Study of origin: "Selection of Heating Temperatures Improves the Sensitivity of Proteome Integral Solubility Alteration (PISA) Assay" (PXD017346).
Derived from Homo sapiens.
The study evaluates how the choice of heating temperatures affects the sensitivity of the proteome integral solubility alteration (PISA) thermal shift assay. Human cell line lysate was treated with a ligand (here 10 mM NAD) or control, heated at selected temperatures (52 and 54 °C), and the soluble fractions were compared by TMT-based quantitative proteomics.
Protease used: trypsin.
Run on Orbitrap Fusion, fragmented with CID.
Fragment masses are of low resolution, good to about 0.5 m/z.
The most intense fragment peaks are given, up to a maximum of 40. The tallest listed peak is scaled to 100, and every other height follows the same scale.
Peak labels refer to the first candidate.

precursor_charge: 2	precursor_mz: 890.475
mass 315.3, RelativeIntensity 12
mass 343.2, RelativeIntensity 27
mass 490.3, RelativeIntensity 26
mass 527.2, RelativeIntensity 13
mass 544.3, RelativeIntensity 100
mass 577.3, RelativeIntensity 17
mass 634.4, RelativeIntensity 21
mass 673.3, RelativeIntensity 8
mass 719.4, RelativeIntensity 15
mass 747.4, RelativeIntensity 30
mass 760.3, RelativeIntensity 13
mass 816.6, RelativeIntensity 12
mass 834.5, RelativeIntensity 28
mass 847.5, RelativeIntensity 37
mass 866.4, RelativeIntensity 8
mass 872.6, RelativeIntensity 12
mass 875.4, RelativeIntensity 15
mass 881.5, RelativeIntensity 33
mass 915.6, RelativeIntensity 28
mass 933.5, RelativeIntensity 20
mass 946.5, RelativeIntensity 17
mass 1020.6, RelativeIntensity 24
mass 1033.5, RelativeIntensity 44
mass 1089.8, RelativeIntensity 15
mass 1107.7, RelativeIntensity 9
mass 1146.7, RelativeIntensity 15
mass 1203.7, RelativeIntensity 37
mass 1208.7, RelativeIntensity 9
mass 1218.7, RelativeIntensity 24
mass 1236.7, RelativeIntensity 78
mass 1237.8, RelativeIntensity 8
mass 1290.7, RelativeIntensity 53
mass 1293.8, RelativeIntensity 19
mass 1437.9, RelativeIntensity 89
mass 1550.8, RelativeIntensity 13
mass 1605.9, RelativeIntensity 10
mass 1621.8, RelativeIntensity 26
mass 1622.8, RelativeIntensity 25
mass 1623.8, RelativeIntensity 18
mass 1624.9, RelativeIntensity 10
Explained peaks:
y5 544.3
y14 1437.9
b10 1236.7
y13 1290.7
y10 1033.5
y8 847.5
y12 1203.7
prec-H2O++ 881.5
b5 747.4
b6 834.5
b7-H2O 915.6
b1 343.2
b2 490.3
b8 1020.6
b10-H2O 1218.7
b4 634.4
b7 933.5
b11 1293.8
b3 577.3
y9 946.5
a5 or y14++ 719.4
y11 1146.7
y5-NH3 527.2
y7 760.3
a1 315.3
b6-H2O 816.6
b14 1605.9
b9 1107.7
a10 1208.7
b10 isotope 1237.8
y6 673.3
Possible peptides:
1) (tmt)-LFSGLSVSSEGPSQR (prob. 0.99)
Modifications: a TMT 6/10/11-plex tag on the N-terminus
Monoisotopic mass: 1778.9366 Da
Bond coverage: 12 of 14
Species: Homo sapiens
Order not shown by the fragments: P12-Q14